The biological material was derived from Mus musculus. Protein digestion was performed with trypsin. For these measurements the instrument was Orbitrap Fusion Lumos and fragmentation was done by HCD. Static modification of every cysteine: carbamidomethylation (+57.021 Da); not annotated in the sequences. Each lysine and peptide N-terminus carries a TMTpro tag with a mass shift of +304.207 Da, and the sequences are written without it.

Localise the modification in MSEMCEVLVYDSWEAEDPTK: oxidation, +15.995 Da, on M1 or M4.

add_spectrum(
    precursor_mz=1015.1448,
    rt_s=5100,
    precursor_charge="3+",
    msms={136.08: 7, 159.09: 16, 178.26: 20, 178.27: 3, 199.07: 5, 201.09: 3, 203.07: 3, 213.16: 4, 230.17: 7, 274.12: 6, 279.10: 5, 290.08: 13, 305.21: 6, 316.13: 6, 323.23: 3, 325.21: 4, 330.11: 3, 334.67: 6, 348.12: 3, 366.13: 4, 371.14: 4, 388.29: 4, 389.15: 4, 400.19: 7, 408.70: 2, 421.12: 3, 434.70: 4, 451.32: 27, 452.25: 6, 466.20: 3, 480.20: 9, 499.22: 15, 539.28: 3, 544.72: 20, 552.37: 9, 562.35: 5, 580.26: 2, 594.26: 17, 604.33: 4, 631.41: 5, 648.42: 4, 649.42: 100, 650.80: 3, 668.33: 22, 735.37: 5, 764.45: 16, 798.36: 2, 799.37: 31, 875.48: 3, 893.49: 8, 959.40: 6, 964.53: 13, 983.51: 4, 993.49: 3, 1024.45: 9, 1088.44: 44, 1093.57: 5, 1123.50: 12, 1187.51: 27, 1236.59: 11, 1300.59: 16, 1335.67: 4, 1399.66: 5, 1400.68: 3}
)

M1 bears the modification, and the peptide is M[+15.9949]SEMCEVLVYDSWEAEDPTK. On the basis of b1 at 452.25, b2 at 539.28 and b3 at 668.33, the site that fits is M1, not M4.

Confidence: very high, 99%
Fragment matches: 136.08 = immonium Y | 159.09 = immonium W | 201.09 = internal EA | 203.07 = internal DS | 213.16 = internal VL | 274.12 = internal SW | 279.10 = internal YD | 290.08 = internal CE | 305.21 = cleaved tag | 316.13 = internal WE | 325.21 = y3^2 | 348.12 = internal YDS-18 | 366.13 = internal YDS | 371.14 = internal CEV-18 | 389.15 = internal CEV | 421.12 = internal EMC | 451.32 = y1 | 452.25 = b1 | 539.28 = b2 | 552.37 = y2 | 604.33 = b3-64 | 631.41 = y3-18 | 649.42 = y3 | 668.33 = b3 | 735.37 = b4-64 | 764.45 = y4 | 799.37 = b4 | 875.48 = y5-18 | 893.49 = y5 | 959.40 = b5 | 964.53 = y6 | 1024.45 = b6-64 | 1088.44 = b6 | 1093.57 = y7 | 1123.50 = b7-64 | 1187.51 = b7 | 1236.59 = b8-64 | 1300.59 = b8 | 1399.66 = b9